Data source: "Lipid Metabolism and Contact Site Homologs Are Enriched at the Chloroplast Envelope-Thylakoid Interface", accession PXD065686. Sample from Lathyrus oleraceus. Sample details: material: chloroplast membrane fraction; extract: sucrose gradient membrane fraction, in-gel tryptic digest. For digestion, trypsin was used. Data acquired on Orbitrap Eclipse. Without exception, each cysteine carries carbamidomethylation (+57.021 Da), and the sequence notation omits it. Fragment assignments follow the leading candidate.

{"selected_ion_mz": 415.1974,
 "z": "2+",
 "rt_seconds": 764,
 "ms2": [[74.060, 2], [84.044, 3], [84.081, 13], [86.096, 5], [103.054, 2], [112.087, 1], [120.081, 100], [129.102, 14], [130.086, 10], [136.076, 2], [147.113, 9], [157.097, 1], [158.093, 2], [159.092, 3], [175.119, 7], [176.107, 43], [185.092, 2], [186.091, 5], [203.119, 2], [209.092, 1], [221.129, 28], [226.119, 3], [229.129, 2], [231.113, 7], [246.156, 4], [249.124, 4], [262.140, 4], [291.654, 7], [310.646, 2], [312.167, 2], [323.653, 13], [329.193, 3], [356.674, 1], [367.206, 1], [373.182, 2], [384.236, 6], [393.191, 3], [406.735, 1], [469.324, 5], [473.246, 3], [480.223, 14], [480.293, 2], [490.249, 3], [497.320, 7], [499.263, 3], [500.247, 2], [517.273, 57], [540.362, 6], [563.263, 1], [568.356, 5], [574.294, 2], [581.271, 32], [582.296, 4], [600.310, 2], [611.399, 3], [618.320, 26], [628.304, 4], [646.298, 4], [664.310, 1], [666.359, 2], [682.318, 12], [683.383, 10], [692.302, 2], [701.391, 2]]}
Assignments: 175.119: y(1) +R | 246.156: y(2) +A | 393.191: y(3) +M[Oxidation] | 480.223: y(4) +S | 581.271: y(5) +T | 682.318: y(6) +T | 249.124: b(2) +FT | 158.093: y(1)-NH3 | 229.129: y(2)-NH3 | 329.193: y(3)-CH4SO | 517.273: y(5)-CH4SO | 563.263: y(5)-H2O | 618.320: y(6)-CH4SO | 664.310: y(6)-H2O | 231.113: b(2)-H2O | 221.129: a(2) | 74.060: Imm-T | 112.087: Imm-R-NH3 | 120.081: Imm-F
Proposed peptide: FTTSM[Oxidation]AR
Match confidence: 99%
Other candidates: n/a
Modifications: oxidation on M5
Chemical formula: C34H56N10O12S
Mass error: +0.3 ppm
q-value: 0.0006
Protein: Uroporphyrinogen decarboxylase (KIW84_053866, A0A9D4WWA2)
Precursor neutral mass: 828.380 Da
Stretches of unproven order: none
Probably mixed in: RVQLADK (2+), giving 147.113: y(1) | 262.140: y(2) | 384.236: b(3) | 497.320: b(4) | 568.356: b(5) | 683.383: b(6)